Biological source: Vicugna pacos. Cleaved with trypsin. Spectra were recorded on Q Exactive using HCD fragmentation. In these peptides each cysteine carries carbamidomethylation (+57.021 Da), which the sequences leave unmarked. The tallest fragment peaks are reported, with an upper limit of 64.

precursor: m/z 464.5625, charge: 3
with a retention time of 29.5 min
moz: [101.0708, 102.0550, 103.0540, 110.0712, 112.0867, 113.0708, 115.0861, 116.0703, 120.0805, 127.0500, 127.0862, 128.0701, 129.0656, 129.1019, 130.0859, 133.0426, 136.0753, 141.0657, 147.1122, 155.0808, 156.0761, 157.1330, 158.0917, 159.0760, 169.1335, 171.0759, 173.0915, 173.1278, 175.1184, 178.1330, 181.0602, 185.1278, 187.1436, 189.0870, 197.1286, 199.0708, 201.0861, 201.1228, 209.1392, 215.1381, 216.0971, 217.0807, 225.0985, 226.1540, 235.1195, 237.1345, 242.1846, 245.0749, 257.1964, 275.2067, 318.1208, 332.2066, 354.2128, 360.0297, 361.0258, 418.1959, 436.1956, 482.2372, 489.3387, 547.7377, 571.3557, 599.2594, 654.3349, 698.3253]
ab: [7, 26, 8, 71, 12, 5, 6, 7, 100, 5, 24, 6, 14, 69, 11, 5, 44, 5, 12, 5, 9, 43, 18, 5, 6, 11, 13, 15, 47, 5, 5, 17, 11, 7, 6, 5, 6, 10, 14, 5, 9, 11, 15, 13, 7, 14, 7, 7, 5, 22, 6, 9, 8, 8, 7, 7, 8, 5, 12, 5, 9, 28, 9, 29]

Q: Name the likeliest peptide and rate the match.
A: LALGDSHVYTCR
Estimated probability: 0.99
Alternatives: none

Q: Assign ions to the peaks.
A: 110.0712 is imm(H) | 112.0867 is imm(R-NH3) | 133.0426 is imm(C(cam)) | 136.0753 is imm(Y) | 157.1330 is a2 | 158.0917 is y1-NH3 | 175.1184 is y1 | 185.1278 is b2 | 318.1208 is y2-NH3 | 418.1959 is y6++ | 436.1956 is y3 | 547.7377 is y9++ | 599.2594 is y4 | 698.3253 is y5

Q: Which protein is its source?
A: Alpha-1B-glycoprotein isoform X1 (A1BG, A0A6J0B390), residues 270 to 281.